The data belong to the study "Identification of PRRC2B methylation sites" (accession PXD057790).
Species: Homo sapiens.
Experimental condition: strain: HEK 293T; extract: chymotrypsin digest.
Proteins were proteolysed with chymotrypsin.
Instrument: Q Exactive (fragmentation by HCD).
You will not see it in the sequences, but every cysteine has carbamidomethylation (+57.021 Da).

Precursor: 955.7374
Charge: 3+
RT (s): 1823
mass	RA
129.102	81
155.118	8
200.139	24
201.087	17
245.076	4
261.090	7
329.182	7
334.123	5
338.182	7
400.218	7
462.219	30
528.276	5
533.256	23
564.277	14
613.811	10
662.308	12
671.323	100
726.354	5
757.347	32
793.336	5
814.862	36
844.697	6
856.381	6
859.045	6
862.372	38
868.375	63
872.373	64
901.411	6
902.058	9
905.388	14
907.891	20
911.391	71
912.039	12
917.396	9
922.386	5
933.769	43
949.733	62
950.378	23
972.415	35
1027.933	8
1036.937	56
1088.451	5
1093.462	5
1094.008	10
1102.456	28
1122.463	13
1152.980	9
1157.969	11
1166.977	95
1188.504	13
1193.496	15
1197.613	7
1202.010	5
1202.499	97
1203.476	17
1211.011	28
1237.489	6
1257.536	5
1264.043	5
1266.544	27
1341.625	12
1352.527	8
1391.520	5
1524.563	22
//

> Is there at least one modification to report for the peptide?
No, none to report.

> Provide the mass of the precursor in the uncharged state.
2864.190 Da, found by subtracting 1.00728 from the m/z and multiplying the difference by 3.

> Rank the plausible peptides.
ERLERENAEVDGDDDAEEMEAKAED
ID confidence: very high
Competing matches: -

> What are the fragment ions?
334.123 y_3+; 462.219 y_4+; 533.256 y_5+; 793.336 y_7+; 922.386 y_8+; 1122.463 y_10+; 1237.489 y_11+; 1352.527 y_12+; 1524.563 y_14+; 528.276 b_4+; 564.277 b_9++; 613.811 b_10++; 671.323 b_11++; 757.347 b_13++; 814.862 b_14++; 872.373 b_15++; 907.891 b_16++; 972.415 b_17++; 1036.937 b_18++; 1102.456 b_19++; 1166.977 b_20++; 1202.499 b_21++; 1266.544 b_22++; 245.076 y_2-H2O+; 1027.933 b_18-H2O++; 1157.969 b_20-H2O++; 1193.496 b_21-H2O++; 1257.536 b_22-H2O++; 949.733 parent-H2O+++; 200.139 int(AK); 201.087 int(AE); 261.090 int(EM); 329.182 int(EAK); 400.218 int(EAKA)

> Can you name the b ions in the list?
b4, b9, b10, b11, b13, b14, b15, b16, b17, b18, b19, b20, b21 and b22.

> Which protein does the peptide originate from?
Eukaryotic translation initiation factor 2 subunit 1 (EIF2S1, P05198), residues 291 to 315.

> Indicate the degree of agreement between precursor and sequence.
With a calculated m/z of 955.7369, the error comes to +0.5 ppm.